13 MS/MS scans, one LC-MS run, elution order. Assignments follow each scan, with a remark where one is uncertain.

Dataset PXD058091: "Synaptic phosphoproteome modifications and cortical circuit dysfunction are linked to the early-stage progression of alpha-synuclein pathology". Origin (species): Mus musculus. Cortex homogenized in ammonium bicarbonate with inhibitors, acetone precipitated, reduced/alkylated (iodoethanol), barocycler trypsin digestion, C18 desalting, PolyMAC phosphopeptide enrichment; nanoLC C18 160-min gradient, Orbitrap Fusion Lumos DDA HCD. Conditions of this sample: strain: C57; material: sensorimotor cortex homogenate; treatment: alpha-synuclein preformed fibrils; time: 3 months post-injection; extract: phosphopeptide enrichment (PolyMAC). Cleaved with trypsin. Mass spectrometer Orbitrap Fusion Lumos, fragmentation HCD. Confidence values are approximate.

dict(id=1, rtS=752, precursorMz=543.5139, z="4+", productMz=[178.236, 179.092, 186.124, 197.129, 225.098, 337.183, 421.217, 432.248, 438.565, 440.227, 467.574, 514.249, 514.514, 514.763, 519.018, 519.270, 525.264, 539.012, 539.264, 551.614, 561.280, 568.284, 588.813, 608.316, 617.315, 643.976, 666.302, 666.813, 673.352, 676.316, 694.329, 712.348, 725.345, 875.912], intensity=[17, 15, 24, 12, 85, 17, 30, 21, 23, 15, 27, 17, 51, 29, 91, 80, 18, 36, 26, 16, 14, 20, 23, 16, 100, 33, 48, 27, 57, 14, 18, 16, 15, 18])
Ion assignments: 617.315 is y12-H3PO4++; 519.018 is precursor-H3PO4++++; 225.098 is b2; 519.270 is y5; 673.352 is y7; 666.302 is y12++; 539.012 is precursor-H2O++++; 421.217 is b4; 539.264 is precursor-NH3++++; 186.124 is int(GK); 588.813 is b11-H2O++; 432.248 is y4; 568.284 is b5; 694.329 is b7-H2O; 525.264 is b10-NH3++; 875.912 is y16++; 337.183 is y7++; 712.348 is b7; 440.227 is y9-H3PO4++; 197.129 is int(PV)
Suggested sequence: HSPVFSGKPEKHS[+79.9663]PGSPSTK (prob. 0.90)
Mass error: +2.6 ppm; Explained intensity: 71%; Protein's organism: Mus musculus; Measured neutral mass: 2170.026 Da; Stretches of unproven order: H1-S2, P3-V4, S6-G7, P9-S13, P14-G15, P17-K20

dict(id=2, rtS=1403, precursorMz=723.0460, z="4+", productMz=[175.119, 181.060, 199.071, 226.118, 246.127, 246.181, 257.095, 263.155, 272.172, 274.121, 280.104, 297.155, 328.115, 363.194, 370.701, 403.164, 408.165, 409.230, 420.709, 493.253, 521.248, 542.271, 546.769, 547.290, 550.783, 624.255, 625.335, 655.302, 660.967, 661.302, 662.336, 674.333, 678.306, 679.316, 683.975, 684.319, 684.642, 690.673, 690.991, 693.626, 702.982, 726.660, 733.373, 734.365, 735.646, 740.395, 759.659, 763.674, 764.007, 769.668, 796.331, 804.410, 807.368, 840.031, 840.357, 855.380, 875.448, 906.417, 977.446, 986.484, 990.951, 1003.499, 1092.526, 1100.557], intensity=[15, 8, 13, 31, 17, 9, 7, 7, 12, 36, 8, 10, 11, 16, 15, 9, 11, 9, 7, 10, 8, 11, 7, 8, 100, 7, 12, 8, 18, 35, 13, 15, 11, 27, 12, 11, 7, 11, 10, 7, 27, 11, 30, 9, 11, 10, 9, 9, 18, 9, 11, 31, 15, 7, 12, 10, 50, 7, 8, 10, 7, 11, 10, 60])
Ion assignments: 274.121 is b2; 246.127 is a2; 363.194 is y6++; 175.119 is y1; 840.357 is y14++; 990.951 is y19-H3PO4++; 693.626 is y19+++; 263.155 is y4++; 420.709 is y7++
Suggested sequence: IC[+57.0215]LEAGS[+79.9663]PTGSGDQS[+79.9663]SRGEDAEGHRR (prob. 0.30) or IC[+57.0215]LEAGS[+79.9663]PTGSGDQSS[+79.9663]RGEDAEGHRR (prob. 0.25) or IC[+57.0215]LEAGS[+79.9663]PTGS[+79.9663]GDQSSRGEDAEGHRR (prob. 0.20) or IC[+57.0215]LEAGS[+79.9663]PT[+79.9663]GSGDQSSRGEDAEGHRR (prob. 0.10) or something else (prob. 0.15)
The peaks do not settle the modification site.
Protein's organism: Mus musculus; Measured neutral mass: 2888.155 Da
Further peaks fit a co-eluting peptide: ESEPQAAADATEVK (2+), giving 246.181 is y2; 662.336 is y6; 733.373 is y7; 804.410 is y8; 875.448 is y9; 1100.557 is y11

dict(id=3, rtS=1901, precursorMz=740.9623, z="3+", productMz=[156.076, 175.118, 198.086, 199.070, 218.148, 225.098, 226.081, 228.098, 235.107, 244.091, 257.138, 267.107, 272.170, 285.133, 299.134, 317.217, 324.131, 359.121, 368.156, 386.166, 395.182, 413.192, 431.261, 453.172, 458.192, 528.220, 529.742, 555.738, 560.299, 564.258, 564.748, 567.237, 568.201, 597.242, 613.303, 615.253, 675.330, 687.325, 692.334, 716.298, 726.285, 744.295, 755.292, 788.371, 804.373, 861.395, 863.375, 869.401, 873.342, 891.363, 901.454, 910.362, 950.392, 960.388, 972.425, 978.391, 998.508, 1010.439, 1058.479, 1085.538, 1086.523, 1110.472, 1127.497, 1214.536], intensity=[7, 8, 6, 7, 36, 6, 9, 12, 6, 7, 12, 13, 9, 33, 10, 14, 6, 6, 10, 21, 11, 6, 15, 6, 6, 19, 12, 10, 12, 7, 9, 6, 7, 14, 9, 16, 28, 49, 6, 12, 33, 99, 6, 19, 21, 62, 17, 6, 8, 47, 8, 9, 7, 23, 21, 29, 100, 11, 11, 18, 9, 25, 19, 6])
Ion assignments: 744.295 is b6; 861.395 is y8; 891.363 is b7; 218.148 is y2; 726.285 is b6-H2O; 285.133 is b2; 978.391 is b8; 675.330 is y6; 960.388 is b8-H2O; 972.425 is y9-NH3; 804.373 is y7; 528.220 is b4; 615.253 is b5; 431.261 is y4; 317.217 is y3; 597.242 is b5-H2O; 529.742 is y10-H3PO4++; 257.138 is a2; 716.298 is a6; 560.299 is y5; 1058.479 is y10-H3PO4; 395.182 is b3-H2O; 244.091 is int(QD); 359.121 is int(DEN); 413.192 is b3; 235.107 is int(FS)
Suggested sequence: HFQDSEFSSS[+79.9663]QGEDENVAK (prob. 0.85) or HFQDSEFSS[+79.9663]SQGEDENVAK (prob. 0.10)
The peaks do not settle the modification site.
Mass error: +0.3 ppm; Explained intensity: 54%; Protein's organism: Mus musculus; Measured neutral mass: 2219.865 Da; Stretches of unproven order: H1-F2, S9-Q11, A18-K19

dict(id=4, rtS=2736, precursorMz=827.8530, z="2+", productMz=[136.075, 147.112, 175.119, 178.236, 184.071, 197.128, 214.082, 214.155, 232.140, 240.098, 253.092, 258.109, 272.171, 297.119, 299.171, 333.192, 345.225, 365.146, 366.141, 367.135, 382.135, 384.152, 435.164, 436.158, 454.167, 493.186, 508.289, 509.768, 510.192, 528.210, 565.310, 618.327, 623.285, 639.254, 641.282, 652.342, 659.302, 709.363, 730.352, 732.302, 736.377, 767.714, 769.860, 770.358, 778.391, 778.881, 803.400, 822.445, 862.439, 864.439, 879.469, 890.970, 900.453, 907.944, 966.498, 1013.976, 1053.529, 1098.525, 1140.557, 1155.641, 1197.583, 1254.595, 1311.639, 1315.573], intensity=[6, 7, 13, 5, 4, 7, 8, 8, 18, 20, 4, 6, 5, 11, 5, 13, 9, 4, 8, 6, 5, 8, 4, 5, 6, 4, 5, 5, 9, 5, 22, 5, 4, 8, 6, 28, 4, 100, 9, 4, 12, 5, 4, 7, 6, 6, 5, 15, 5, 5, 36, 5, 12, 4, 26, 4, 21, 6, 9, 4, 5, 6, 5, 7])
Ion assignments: 333.192 is y2; 900.453 is y8; 214.155 is a2; 147.112 is y1; 1315.573 is y12-H3PO4; 1098.525 is y10-H3PO4; 299.171 is b3; 618.327 is y5; 803.400 is y7
Suggested sequence: QLGC[+57.0215]ES[+79.9663]PGQGEVWK (prob. 0.90)
Mass error: +3.4 ppm; Explained intensity: 11%; Protein's organism: Mus musculus; Measured neutral mass: 1653.691 Da; Stretches of unproven order: Q1-G3, C4-S6, G8-Q9, G10-V12

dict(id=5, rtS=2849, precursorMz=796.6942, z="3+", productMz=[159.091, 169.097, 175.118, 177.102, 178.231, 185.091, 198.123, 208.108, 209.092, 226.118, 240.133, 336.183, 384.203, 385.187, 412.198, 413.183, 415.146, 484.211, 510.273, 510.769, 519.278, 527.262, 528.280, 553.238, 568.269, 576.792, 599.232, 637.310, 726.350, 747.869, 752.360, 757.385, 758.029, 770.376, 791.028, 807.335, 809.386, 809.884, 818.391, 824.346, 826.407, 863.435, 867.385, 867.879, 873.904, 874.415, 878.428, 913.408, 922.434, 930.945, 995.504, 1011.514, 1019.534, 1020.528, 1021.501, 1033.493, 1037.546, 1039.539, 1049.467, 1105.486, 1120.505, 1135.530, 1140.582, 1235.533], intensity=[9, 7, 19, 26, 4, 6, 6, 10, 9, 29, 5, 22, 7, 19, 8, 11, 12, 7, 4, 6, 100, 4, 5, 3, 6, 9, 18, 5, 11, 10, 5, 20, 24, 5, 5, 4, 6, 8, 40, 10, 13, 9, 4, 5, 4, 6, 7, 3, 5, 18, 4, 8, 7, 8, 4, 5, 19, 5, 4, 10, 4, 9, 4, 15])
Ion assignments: 519.278 is y9-H3PO4++; 818.391 is y15-H3PO4++; 226.118 is b2; 336.183 is y5++; 175.118 is y1; 1037.546 is y9-H3PO4; 930.945 is y17-H3PO4++; 599.232 is int(PSPSDD); 1235.533 is b12-H2O; 415.146 is int(PSDD); 726.350 is y13-H3PO4++; 413.183 is b4-NH3; 208.108 is b2-H2O; 1135.530 is y9; 209.092 is b2-NH3; 576.792 is y10-H3PO4++; 412.198 is b4-H2O; 568.269 is y9++; 198.123 is a2; 185.091 is int(PS); 637.310 is b6-H2O; 867.879 is y15++ isotope; 752.360 is b7; 791.028 is precursor-NH3+++; 527.262 is b5; 867.385 is y15++; 1120.505 is b11-H2O
Suggested sequence: QPGFPQPSPSDDPSLS[+79.9663]PRQDR (prob. 0.80) or QPGFPQPSPSDDPS[+79.9663]LSPRQDR (prob. 0.20)
The peaks do not settle the modification site.
Protein's organism: Mus musculus; Measured neutral mass: 2387.061 Da

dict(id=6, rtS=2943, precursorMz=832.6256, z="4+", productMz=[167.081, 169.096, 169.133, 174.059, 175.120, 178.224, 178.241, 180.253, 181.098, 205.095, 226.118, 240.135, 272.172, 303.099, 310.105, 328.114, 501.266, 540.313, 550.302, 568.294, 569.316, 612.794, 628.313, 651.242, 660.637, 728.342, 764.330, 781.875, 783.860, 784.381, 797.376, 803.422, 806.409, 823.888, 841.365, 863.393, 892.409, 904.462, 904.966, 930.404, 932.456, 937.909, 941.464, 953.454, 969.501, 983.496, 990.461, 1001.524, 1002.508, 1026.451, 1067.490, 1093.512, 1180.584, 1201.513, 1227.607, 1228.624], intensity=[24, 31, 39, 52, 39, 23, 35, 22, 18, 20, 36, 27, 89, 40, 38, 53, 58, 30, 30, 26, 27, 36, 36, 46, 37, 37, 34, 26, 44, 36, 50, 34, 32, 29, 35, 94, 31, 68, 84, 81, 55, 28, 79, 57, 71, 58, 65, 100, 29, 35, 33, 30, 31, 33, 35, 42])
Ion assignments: 1001.524 is y9; 930.404 is b9; 941.464 is y18-H3PO4++; 904.462 is y8; 990.461 is y18++; 501.266 is y9++; 983.496 is y9-H2O; 797.376 is b8-H2O; 783.860 is y14++; 660.637 is y18+++; 728.342 is b7; 1227.607 is y11; 1201.513 is b12; 169.096 is b2; 550.302 is b6-H2O
Suggested sequence: APQASIC[+57.0215]SDVDGFPTSQATS[+79.9663]PEPGKKDEEAK (prob. 0.60) or APQASIC[+57.0215]SDVDGFPTSQAT[+79.9663]SPEPGKKDEEAK (prob. 0.20) or APQASIC[+57.0215]SDVDGFPTS[+79.9663]QATSPEPGKKDEEAK (prob. 0.10) or something else (prob. 0.10)
The peaks do not settle the modification site.
Protein's organism: Mus musculus; Measured neutral mass: 3326.473 Da

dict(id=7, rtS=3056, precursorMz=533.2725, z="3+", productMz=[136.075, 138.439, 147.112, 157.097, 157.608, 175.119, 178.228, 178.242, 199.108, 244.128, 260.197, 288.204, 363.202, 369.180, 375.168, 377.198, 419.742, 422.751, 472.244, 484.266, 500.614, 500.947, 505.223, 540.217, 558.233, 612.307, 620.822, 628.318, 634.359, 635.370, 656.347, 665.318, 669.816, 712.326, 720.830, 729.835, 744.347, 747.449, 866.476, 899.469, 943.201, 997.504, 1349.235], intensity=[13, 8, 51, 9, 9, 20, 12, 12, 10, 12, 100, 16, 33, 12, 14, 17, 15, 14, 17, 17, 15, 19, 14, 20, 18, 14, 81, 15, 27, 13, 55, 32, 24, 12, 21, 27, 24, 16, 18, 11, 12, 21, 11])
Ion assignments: 260.197 is y2; 620.822 is b11-H3PO4++; 656.347 is b6-H3PO4; 147.112 is y1; 634.359 is y5; 669.816 is b11++; 997.504 is b9-H3PO4; 500.947 is precursor-H3PO4+++ isotope; 866.476 is b8-H3PO4; 377.198 is b7-H3PO4++; 747.449 is y6; 500.614 is precursor-H3PO4+++; 375.168 is int(MKD); 612.307 is b10++; 422.751 is y7++; 244.128 is int(KD)
Suggested sequence: STERLS[+79.9663]PLMKDIK (prob. 0.65) or S[+79.9663]TERLSPLMKDIK (prob. 0.30)
The peaks do not settle the modification site.
Protein's organism: Mus musculus; Measured neutral mass: 1596.796 Da

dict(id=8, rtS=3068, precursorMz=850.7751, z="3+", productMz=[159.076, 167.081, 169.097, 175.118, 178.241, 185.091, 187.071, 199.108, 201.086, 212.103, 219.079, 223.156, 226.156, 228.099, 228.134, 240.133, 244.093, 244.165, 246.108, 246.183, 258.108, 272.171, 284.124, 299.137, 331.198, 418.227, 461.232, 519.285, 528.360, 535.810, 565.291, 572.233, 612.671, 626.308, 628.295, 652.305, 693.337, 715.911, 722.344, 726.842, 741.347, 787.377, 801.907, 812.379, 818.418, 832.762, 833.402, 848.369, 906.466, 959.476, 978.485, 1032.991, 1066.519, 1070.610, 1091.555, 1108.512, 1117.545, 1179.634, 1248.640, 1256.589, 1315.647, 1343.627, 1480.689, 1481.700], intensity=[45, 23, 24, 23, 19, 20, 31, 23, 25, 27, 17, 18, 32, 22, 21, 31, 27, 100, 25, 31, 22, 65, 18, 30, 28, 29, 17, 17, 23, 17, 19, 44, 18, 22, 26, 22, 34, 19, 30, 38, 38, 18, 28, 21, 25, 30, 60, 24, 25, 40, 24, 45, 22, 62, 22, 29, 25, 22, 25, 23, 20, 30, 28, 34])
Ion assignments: 244.165 is y4++; 1070.610 is y10; 1481.700 is b13 isotope; 246.183 is y2; 1343.627 is b12; 1480.689 is b13; 1256.589 is b11; 535.810 is y10++
Suggested sequence: ALC[+57.0215]AEADRLQQSHPLSASQIQVK (prob. 0.60) or something else (prob. 0.40)
Measured neutral mass: 2549.303 Da

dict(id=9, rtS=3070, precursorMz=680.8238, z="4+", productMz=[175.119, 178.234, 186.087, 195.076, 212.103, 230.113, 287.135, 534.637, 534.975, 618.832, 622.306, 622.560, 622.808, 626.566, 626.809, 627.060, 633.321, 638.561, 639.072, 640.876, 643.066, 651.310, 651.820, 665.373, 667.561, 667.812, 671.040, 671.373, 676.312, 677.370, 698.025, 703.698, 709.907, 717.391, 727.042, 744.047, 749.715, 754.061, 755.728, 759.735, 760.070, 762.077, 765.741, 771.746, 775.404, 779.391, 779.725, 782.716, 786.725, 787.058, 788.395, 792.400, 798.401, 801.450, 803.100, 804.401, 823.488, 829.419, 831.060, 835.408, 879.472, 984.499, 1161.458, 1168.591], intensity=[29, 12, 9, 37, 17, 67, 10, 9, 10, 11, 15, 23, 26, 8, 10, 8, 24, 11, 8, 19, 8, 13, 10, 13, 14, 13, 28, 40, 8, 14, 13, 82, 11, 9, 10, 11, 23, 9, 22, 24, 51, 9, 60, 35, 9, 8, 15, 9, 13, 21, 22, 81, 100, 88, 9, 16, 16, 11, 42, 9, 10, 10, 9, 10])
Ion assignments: 801.450 is y14++; 703.698 is y18+++; 230.113 is b2; 831.060 is y22+++; 175.119 is y1; 640.876 is y11++; 212.103 is b2-H2O; 823.488 is y7; 534.975 is y14+++ isotope; 879.472 is y16-H3PO4++; 287.135 is b3; 1168.591 is y21-H3PO4++; 534.637 is y14+++
Suggested sequence: TQGASS[+79.9663]PRSS[+79.9663]PSHTISRPIPMPIR (prob. 0.50) or TQGAS[+79.9663]SPRSS[+79.9663]PSHTISRPIPMPIR (prob. 0.20) or TQGASS[+79.9663]PRS[+79.9663]SPSHTISRPIPMPIR (prob. 0.10) or something else (prob. 0.20)
The peaks do not settle the modification site.
Measured neutral mass: 2719.266 Da

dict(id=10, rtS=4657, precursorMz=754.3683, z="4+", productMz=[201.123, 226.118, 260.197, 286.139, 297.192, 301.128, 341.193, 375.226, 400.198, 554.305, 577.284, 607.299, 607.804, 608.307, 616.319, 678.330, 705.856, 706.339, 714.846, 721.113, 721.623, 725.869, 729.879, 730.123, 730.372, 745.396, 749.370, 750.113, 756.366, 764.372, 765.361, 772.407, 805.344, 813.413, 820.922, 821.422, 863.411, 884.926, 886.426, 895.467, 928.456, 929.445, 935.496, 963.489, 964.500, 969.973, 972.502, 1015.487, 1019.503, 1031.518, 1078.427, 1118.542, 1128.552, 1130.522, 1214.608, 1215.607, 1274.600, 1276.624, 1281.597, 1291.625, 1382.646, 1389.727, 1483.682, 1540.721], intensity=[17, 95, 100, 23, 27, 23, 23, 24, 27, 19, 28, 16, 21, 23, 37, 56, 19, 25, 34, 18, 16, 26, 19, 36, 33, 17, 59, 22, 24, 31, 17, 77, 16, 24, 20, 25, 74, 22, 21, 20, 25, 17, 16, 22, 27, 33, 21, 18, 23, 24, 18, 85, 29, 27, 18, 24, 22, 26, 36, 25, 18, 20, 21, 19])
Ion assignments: 260.197 is y2; 863.411 is y8; 749.370 is y7; 678.330 is y6; 714.846 is b13-H3PO4++; 764.372 is b14-H3PO4++; 1128.552 is b11-H3PO4; 577.284 is y5; 400.198 is int(YHV); 1276.624 is y12; 821.422 is b15-H3PO4++ isotope; 1291.625 is b12-H3PO4; 928.456 is b9-H3PO4; 375.226 is y3; 286.139 is int(GLD); 963.489 is b18-H3PO4++; 750.113 is precursor-NH3++++; 820.922 is b15-H3PO4++; 1389.727 is y13; 729.879 is precursor-H3PO4++++; 554.305 is b5-H3PO4; 1015.487 is b10-H3PO4
Suggested sequence: QRS[+79.9663]LSTSGESLYHVLGLDKNATSDDIK (prob. 0.35) or QRSLS[+79.9663]TSGESLYHVLGLDKNATSDDIK (prob. 0.30) or QRSLSTS[+79.9663]GESLYHVLGLDKNATSDDIK (prob. 0.15) or QRSLST[+79.9663]SGESLYHVLGLDKNATSDDIK (prob. 0.10)
The peaks do not settle the modification site.
Protein's organism: Mus musculus; Measured neutral mass: 3013.444 Da

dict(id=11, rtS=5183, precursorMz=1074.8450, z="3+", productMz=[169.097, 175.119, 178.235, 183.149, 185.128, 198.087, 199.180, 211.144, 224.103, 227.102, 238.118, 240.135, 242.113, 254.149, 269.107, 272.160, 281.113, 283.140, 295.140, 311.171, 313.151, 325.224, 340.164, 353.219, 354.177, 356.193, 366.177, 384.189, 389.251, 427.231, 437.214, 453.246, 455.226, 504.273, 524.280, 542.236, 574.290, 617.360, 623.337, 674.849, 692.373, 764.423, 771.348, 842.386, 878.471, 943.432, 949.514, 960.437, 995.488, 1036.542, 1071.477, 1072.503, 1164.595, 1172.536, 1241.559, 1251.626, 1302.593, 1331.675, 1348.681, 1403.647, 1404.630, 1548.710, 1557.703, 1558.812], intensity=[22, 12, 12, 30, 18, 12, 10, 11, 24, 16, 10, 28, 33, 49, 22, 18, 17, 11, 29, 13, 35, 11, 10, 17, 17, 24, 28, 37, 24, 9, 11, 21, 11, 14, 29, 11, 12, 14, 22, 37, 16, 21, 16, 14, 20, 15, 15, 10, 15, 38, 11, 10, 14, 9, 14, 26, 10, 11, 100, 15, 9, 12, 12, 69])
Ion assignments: 1348.681 is y12; 1558.812 is y14; 1036.542 is y9; 674.849 is y12++; 313.151 is int(PSQ); 183.149 is int(PL-CO); 295.140 is int(PSQ-H2O); 1251.626 is y11; 389.251 is y3; 269.107 is b2; 764.423 is y6; 878.471 is y7; 771.348 is b7; 227.102 is int(PE); 949.514 is y8; 943.432 is b9; 617.360 is y5; 1164.595 is y10; 842.386 is b8; 504.273 is y4; 1241.559 is b12-H3PO4; 175.119 is y1; 574.290 is y10-NH3++; 211.144 is int(PL); 1331.675 is y12-NH3; 542.236 is b5; 1071.477 is b10; 1172.536 is b11
Suggested sequence: MHSSVTQATQTS[+79.9663]PEVPLPSQSANFLDITR (prob. 0.98)
Mass error: +2.1 ppm; Explained intensity: 51%; Protein's organism: Mus musculus; Measured neutral mass: 3221.513 Da; Stretches of unproven order: M1-H2, S3-V5, T6-Q7, S12-V15, P16-L17, I27-T28

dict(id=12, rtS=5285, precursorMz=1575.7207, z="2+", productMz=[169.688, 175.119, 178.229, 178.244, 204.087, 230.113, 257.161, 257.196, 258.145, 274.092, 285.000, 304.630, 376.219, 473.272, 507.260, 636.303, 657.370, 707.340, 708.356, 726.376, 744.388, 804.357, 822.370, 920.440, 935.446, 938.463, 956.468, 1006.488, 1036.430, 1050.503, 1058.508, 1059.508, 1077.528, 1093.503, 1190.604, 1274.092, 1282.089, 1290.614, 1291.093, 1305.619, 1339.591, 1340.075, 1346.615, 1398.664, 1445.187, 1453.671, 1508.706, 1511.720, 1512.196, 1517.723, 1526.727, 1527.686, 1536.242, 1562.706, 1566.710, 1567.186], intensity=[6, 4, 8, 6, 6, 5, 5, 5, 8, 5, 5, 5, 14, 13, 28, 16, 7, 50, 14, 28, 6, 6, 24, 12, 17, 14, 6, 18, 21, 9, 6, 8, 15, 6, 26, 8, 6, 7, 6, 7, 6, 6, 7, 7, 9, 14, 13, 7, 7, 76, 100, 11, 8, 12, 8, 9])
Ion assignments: 1526.727 is precursor-H3PO4++; 707.340 is y6; 726.376 is b7-H2O; 507.260 is y4; 1190.604 is y11; 822.370 is y7; 1006.488 is y9; 935.446 is y8; 636.303 is y5; 1077.528 is y10; 1453.671 is b28-H3PO4++; 376.219 is y3; 938.463 is b9-H2O; 473.272 is b4; 1567.186 is precursor-NH3++; 258.145 is y2-NH3; 1059.508 is y10-H2O; 1566.710 is precursor-H2O++; 1305.619 is y12; 1290.614 is y25-H3PO4++; 744.388 is b7; 1339.591 is y25++; 956.468 is b9; 804.357 is y7-H2O; 257.196 is b2; 230.113 is int(TQ); 257.161 is y2-H2O
Suggested sequence: KKSEPSSPDHGSS[+79.9663]AIEQDLAALDAEMTQK (prob. 0.40) or KKSEPSSPDHGS[+79.9663]SAIEQDLAALDAEMTQK (prob. 0.35) or KKSEPSS[+79.9663]PDHGSSAIEQDLAALDAEMTQK (prob. 0.15)
The peaks do not settle the modification site.
Measured neutral mass: 3149.427 Da

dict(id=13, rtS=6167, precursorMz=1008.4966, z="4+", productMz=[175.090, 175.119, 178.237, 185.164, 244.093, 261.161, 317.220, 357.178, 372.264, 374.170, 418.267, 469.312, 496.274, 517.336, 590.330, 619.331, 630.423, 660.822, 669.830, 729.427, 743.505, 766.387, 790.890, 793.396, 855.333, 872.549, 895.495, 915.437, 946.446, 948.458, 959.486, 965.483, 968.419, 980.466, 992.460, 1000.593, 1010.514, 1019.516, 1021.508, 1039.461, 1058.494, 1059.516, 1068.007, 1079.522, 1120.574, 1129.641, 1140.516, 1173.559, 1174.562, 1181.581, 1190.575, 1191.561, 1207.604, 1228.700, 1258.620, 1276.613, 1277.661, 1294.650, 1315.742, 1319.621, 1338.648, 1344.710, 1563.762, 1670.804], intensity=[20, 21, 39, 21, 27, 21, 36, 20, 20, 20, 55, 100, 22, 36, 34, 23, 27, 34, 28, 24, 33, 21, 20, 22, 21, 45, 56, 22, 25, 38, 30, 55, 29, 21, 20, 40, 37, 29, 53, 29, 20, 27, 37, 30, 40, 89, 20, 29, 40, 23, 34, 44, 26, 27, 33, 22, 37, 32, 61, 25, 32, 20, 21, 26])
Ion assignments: 469.312 is y4; 1021.508 is b8; 1191.561 is y11-NH3; 1120.574 is b9; 1068.007 is y20++; 1190.575 is b10-NH3; 1294.650 is b11; 1207.604 is b10; 1319.621 is y12-NH3; 1181.581 is y22++; 915.437 is y17++; 793.396 is b6; 1276.613 is b11-H2O; 980.466 is y9; 185.164 is a2; 372.264 is y3; 357.178 is int(QLD)
Suggested sequence: LVEWHQLDVSSFLDQVTGFLGEHGQLDGLSSS[+79.9663]PPKK (prob. 0.55) or LVEWHQLDVSSFLDQVTGFLGEHGQLDGLS[+79.9663]SSPPKK (prob. 0.15) or LVEWHQLDVSSFLDQVTGFLGEHGQLDGLSS[+79.9663]SPPKK (prob. 0.15)
The peaks do not settle the modification site.
Protein's organism: Mus musculus; Measured neutral mass: 4029.957 Da